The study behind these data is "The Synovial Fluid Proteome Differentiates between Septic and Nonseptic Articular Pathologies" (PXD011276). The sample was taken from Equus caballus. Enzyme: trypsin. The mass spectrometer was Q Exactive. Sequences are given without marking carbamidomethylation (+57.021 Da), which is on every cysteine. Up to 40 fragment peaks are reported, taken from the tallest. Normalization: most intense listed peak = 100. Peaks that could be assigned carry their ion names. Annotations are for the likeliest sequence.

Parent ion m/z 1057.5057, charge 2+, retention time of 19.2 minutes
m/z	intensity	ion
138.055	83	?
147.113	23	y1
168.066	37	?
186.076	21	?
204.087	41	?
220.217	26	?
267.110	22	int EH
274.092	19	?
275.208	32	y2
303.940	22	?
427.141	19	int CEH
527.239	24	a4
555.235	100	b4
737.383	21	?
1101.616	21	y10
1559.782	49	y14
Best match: KCEHPNSCPLSAEESIKK (0.60)
Measured neutral mass: 2112.997 Da